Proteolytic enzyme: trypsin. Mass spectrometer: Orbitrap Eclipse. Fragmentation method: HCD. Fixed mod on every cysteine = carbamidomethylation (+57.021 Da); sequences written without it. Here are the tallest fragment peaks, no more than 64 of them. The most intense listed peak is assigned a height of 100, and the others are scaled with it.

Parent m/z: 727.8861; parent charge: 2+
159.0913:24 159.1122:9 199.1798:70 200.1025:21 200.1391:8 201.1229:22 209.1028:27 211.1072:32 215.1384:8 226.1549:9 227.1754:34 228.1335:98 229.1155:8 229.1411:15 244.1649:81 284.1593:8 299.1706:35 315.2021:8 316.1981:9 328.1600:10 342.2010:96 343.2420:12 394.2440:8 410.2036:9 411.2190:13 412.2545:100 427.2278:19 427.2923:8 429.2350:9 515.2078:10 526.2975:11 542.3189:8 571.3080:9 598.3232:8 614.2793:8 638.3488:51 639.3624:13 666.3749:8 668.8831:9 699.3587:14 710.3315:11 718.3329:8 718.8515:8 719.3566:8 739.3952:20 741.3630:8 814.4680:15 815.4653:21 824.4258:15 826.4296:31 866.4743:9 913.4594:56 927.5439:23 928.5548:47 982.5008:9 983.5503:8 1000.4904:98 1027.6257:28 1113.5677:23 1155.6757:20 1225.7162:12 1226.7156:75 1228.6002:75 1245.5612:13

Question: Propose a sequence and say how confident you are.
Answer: LLDLSSSTPEPPAK
Assignment confidence: 98%

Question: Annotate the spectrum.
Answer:
- a2, 199.1798
- y2-18, 200.1391
- y2-17, 201.1229
- b2, 227.1754
- int(LD), 229.1155
- y3, 315.2021
- b3, 342.2010
- y4-18, 394.2440
- y4, 412.2545
- int(LDLS), 429.2350
- b5, 542.3189
- y6, 638.3488
- y7, 739.3952
- y8, 826.4296
- y9, 913.4594
- y10, 1000.4904
- y11, 1113.5677
- y12, 1228.6002

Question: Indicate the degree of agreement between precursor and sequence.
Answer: Against the calculated m/z of 727.8905, the error is -6.0 ppm.

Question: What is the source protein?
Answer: Tubulin tyrosine ligase-like family, member 12 (Ttll12, G3HXU0), residues 275 to 288.

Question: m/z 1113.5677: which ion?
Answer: At m/z 1113.5677 the ion is y11, which denotes the last 11 residues (LSSSTPEPPAK), charge 1+.